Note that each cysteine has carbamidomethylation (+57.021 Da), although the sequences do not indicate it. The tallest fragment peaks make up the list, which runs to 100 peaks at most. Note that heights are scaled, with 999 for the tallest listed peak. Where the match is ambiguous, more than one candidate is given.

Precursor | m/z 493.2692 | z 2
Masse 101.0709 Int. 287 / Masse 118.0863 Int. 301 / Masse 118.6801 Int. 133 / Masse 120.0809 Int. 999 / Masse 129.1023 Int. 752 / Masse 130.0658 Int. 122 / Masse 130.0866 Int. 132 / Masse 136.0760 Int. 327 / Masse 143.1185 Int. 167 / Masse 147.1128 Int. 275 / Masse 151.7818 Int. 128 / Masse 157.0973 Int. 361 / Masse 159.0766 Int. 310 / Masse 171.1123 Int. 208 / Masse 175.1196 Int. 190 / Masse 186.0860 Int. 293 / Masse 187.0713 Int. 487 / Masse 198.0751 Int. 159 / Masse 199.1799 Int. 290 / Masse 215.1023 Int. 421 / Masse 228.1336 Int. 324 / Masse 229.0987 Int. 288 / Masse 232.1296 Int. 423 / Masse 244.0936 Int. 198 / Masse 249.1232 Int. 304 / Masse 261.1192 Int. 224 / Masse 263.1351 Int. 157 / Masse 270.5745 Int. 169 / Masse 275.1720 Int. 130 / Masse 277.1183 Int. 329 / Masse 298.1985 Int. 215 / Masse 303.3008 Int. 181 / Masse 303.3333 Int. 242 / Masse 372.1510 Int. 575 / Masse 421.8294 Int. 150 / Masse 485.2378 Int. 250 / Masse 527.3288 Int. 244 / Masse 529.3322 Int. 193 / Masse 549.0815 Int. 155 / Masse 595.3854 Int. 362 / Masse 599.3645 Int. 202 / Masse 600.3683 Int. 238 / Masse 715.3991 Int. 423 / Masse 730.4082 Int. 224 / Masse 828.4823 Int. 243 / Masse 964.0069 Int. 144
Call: DAGQIVGLNV
Match confidence: 99%
PTMs: none
Molecular formula: C42H72N12O15
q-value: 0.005
Cleavage: one end was not made by the enzyme
Order not fixed by the main ion series: D1-A2, V6-L8
Peak annotations: Q immonium 101.0709, y1 118.0863, a2 159.0766, b2 187.0713, y2-NH3 215.1023, y2 232.1296, b3 244.0936, b4 372.1510, b5 485.2378

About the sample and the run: Cleavage enzyme: trypsin. The method of fragmentation was HCD.